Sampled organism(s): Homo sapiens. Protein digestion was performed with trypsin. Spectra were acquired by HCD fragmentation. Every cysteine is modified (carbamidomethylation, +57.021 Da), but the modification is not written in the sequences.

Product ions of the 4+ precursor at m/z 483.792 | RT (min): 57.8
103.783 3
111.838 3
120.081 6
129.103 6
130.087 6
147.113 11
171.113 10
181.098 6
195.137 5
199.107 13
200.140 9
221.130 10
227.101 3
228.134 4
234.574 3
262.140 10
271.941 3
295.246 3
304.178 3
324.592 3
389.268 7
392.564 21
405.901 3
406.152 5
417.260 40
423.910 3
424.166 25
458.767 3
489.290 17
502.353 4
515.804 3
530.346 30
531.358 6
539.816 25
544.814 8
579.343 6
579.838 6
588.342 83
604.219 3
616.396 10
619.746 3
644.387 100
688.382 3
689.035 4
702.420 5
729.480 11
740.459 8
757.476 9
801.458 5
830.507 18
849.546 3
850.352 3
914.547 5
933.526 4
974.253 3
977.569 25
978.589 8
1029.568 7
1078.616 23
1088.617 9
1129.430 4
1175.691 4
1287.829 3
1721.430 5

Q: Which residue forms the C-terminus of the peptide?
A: Lysine (K).

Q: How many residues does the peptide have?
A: 16 residues long.

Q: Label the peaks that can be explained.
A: 147.11 is y1, 262.14 is y2, 830.51 is y7, 977.57 is y8, 489.29 is y8^2, 1078.62 is y9, 539.82 is y9^2, 1175.69 is y10, 588.34 is y10^2, 392.56 is y10^3, 304.18 is b2, 417.26 is b3, 530.35 is b4, 644.39 is b5, 757.48 is b6, 129.10 is y1-H2O, 130.09 is y1-NH3, 579.34 is y10-H2O^2, 389.27 is a3, 502.35 is a4, 616.40 is a5, 729.48 is a6, 171.11 is internal PT-CO, 181.10 is internal PT-H2O, 199.11 is internal PT, 200.14 is internal LN-CO, 228.13 is internal LN, 688.38 is internal PTFSVR, 120.08 is imm. F

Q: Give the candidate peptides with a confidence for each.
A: RFILNLPTFSVRIIDK
Reliability: 0.99
Lower-ranked matches: nothing close

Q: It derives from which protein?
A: Proteasome subunit beta type-2 (PSMB2, P49721), residues 170 to 185.

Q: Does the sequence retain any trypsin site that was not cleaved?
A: 2, located after R1 and R12.